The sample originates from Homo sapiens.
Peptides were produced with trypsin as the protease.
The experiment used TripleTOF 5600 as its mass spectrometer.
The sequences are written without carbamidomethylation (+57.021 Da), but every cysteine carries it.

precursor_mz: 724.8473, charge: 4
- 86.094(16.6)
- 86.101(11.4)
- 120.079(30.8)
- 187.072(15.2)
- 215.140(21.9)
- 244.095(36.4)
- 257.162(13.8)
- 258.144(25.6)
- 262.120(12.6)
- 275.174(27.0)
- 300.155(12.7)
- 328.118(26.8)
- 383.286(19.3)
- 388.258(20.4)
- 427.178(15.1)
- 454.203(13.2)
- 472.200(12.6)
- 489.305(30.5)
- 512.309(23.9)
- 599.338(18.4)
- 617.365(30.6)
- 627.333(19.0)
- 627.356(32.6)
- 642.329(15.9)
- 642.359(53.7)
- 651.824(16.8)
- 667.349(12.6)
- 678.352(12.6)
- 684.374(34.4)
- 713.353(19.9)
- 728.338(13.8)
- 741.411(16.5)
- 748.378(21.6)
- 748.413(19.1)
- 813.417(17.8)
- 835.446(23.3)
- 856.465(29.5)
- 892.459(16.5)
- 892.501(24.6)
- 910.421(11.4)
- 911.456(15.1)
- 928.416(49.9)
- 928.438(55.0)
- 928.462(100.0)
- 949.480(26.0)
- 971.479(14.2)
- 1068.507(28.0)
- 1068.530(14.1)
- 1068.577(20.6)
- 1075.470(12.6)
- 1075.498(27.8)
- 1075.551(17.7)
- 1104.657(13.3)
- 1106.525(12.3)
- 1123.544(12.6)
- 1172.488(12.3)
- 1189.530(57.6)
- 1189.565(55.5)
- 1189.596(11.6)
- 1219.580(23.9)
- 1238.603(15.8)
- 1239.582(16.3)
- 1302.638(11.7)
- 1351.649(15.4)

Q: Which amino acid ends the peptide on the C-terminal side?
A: Lysine, i.e. K.

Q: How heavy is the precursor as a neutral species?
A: 2895.360 Da. Working: subtract the proton mass 1.00728 from the m/z, then multiply by 4.

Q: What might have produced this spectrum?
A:
#1 RLLEDGEDFNLGDALDSSNSMQTIQK (almost certain, 99%)

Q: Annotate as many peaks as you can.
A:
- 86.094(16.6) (L/I immonium)
- 86.101(11.4) (none)
- 120.079(30.8) (F immonium)
- 187.072(15.2) (none)
- 215.140(21.9) (none)
- 244.095(36.4) (internal-GDA)
- 257.162(13.8) (y2-H2O)
- 258.144(25.6) (y2-NH3)
- 262.120(12.6) (none)
- 275.174(27.0) (y2)
- 300.155(12.7) (internal-DAL)
- 328.118(26.8) (none)
- 383.286(19.3) (b3)
- 388.258(20.4) (y3)
- 427.178(15.1) (none)
- 454.203(13.2) (none)
- 472.200(12.6) (none)
- 489.305(30.5) (y4)
- 512.309(23.9) (none)
- 599.338(18.4) (none)
- 617.365(30.6) (y5)
- 627.333(19.0) (none)
- 627.356(32.6) (b5)
- 642.329(15.9) (none)
- 642.359(53.7) (none)
- 651.824(16.8) (b11++)
- 667.349(12.6) (b6-NH3)
- 678.352(12.6) (none)
- 684.374(34.4) (b6)
- 713.353(19.9) (none)
- 728.338(13.8) (none)
- 741.411(16.5) (none)
- 748.378(21.6) (none)
- 748.413(19.1) (y6)
- 813.417(17.8) (b7)
- 835.446(23.3) (y7)
- 856.465(29.5) (none)
- 892.459(16.5) (none)
- 892.501(24.6) (none)
- 910.421(11.4) (b8-H2O)
- 911.456(15.1) (y17++)
- 928.416(49.9) (none)
- 928.438(55.0) (b8)
- 928.462(100.0) (none)
- 949.480(26.0) (y8)
- 971.479(14.2) (none)
- 1068.507(28.0) (none)
- 1068.530(14.1) (none)
- 1068.577(20.6) (none)
- 1075.470(12.6) (none)
- 1075.498(27.8) (b9)
- 1075.551(17.7) (none)
- 1104.657(13.3) (none)
- 1106.525(12.3) (y10-NH3)
- 1123.544(12.6) (y10)
- 1172.488(12.3) (none)
- 1189.530(57.6) (none)
- 1189.565(55.5) (b10)
- 1189.596(11.6) (none)
- 1219.580(23.9) (none)
- 1238.603(15.8) (none)
- 1239.582(16.3) (none)
- 1302.638(11.7) (b11)
- 1351.649(15.4) (y12)

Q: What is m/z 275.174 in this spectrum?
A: Peak m/z 275.174 -> y2: the last 2 residues (QK), charge 1+.

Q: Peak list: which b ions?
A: b3, b5, b6, b7, b8, b9, b10 and b11.